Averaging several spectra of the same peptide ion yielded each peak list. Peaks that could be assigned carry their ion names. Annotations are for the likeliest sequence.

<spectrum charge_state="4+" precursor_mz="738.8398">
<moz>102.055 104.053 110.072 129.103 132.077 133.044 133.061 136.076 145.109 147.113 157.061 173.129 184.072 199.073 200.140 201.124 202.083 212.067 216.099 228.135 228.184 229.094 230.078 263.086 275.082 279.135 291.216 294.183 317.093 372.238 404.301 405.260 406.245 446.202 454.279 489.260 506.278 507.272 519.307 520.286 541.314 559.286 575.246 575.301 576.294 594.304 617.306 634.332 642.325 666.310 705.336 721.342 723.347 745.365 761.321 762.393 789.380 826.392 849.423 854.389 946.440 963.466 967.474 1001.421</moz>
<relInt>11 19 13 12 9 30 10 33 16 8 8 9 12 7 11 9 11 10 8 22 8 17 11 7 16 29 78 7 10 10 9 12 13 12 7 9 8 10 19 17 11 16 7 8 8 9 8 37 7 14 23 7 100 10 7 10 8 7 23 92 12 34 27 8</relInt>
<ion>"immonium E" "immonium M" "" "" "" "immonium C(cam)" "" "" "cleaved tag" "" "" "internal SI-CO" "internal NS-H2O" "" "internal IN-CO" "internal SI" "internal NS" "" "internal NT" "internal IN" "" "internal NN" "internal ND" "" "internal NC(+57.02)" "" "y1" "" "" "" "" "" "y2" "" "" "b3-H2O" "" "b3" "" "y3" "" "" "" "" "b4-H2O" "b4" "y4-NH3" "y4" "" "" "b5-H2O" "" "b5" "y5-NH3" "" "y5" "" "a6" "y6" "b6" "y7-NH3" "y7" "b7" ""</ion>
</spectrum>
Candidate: (+144.10)-FNTSEMIC(+57.02)SSINC(+57.02)TSINSQNNDK(+144.10)
Confidence: 99%
Modifications: an iTRAQ 4-plex tag on the N-terminus, carbamidomethylation on C8, carbamidomethylation on C13 and an iTRAQ 4-plex tag on K23; Molecular formula: C113[13C]6H194N34[15N]2O45S3; Calculated mass: 2951.3303 Da

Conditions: Biological source: Plasmodium falciparum. The method of fragmentation was HCD.